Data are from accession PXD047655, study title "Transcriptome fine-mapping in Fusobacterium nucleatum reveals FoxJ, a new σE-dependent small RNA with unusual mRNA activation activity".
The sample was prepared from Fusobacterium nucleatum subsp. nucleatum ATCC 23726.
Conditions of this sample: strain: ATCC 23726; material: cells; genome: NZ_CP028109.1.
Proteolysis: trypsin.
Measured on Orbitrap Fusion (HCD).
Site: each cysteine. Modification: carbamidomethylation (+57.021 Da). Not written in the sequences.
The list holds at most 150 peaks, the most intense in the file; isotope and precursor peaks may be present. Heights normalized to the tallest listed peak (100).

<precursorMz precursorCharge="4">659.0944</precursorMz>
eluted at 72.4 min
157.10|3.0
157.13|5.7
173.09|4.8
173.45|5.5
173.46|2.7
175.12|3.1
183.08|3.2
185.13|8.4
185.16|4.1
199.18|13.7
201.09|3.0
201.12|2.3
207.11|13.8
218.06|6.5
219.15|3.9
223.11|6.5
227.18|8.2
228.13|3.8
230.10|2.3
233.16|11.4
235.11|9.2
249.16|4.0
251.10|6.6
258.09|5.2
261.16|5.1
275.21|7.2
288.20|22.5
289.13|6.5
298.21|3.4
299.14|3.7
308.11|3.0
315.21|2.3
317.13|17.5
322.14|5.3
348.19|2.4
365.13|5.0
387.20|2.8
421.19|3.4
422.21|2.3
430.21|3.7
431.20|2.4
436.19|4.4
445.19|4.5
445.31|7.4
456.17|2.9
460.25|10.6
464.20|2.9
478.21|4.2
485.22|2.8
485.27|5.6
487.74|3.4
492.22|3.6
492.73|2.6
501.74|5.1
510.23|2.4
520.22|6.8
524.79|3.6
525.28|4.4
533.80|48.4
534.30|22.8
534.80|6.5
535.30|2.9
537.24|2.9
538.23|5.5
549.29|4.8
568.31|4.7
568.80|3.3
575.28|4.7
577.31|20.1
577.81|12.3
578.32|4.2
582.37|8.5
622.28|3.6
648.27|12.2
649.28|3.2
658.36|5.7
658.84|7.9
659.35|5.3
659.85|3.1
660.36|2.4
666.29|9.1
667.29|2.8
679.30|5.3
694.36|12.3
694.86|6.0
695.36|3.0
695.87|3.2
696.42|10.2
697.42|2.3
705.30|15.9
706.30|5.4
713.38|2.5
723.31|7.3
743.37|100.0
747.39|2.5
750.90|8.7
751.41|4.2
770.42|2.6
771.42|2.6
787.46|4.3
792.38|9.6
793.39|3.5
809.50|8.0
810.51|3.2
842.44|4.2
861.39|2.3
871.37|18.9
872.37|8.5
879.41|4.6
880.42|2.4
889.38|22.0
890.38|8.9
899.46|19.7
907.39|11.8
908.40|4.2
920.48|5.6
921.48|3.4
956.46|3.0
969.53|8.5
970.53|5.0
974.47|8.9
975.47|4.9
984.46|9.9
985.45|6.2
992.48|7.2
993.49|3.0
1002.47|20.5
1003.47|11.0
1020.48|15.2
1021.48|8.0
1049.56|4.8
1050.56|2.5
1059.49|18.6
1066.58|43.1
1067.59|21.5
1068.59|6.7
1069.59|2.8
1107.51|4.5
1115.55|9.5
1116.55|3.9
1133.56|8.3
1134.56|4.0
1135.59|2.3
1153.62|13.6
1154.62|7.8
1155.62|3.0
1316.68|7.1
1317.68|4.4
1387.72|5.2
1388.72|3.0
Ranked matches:
  EAEAHQGPSIIIAYSPCINHGIKK [very strong, 99%]
Modifications: only the fixed ones; Molecular formula: C116H185N33O35S; Calculated mass: 2632.3432 Da; Precursor mass error: +2.0 ppm; Share of listed intensity explained: 60%; Measured neutral mass: 2632.348 Da
Interpreted peaks: {"157.13": "internal IA-CO", "173.09": "a(2)", "183.08": "b(2)-H2O", "185.13": "internal IA", "199.18": "internal II-CO", "201.09": "b(2)", "201.12": "internal SI", "207.11": "internal AY-CO", "223.11": "internal YS-CO", "227.18": "internal II", "228.13": "internal IN", "230.10": "internal PC-CO", "235.11": "internal AY", "251.10": "internal YS", "258.09": "internal PC", "275.21": "y(2)", "298.21": "internal IIA", "322.14": "internal AYS", "348.19": "internal IAY", "422.21": "internal INHG", "445.19": "b(9)-H2O(2+)", "445.31": "y(4)", "485.22": "internal PCIN", "485.27": "y(8)(2+)", "501.74": "b(10)-H2O(2+)", "510.23": "a(5)", "520.22": "b(5)-H2O", "525.28": "y(9)-NH3(2+)", "533.80": "y(9)(2+)", "534.30": "y(9)(2+) M+1", "534.80": "y(9)(2+) M+2", "535.30": "y(9)(2+) M+3", "538.23": "b(5)", "568.31": "y(10)-H2O(2+)", "577.31": "y(10)(2+)", "577.81": "y(10)(2+) M+1", "578.32": "y(10)(2+) M+2", "582.37": "y(5)", "622.28": "internal PCINH", "648.27": "b(6)-H2O", "649.28": "b(6)-H2O M+1", "666.29": "b(6)", "667.29": "b(6) M+1", "679.30": "internal PCINHG", "694.36": "y(12)(2+)", "694.86": "y(12)(2+) M+1", "695.36": "y(12)(2+) M+2", "695.87": "y(12)(2+) M+3", "696.42": "y(6)", "697.42": "y(6) M+1", "705.30": "b(7)-H2O", "706.30": "b(7)-H2O M+1", "723.31": "b(7)", "750.90": "y(13)(2+)", "751.41": "y(13)(2+) M+1", "809.50": "y(7)", "810.51": "y(7) M+1", "889.38": "b(9)-H2O", "890.38": "b(9)-H2O M+1", "907.39": "b(9)", "908.40": "b(9) M+1", "969.53": "y(8)", "970.53": "y(8) M+1", "992.48": "a(10)", "993.49": "a(10) M+1", "1002.47": "b(10)-H2O", "1003.47": "b(10)-H2O M+1", "1020.48": "b(10)", "1021.48": "b(10) M+1", "1049.56": "y(9)-NH3", "1050.56": "y(9)-NH3 M+1", "1066.58": "y(9)", "1067.59": "y(9) M+1", "1068.59": "y(9) M+2", "1069.59": "y(9) M+3", "1115.55": "b(11)-H2O", "1116.55": "b(11)-H2O M+1", "1133.56": "b(11)", "1134.56": "b(11) M+1", "1153.62": "y(10)", "1154.62": "y(10) M+1", "1155.62": "y(10) M+2", "1316.68": "y(11)", "1317.68": "y(11) M+1", "1387.72": "y(12)", "1388.72": "y(12) M+1"}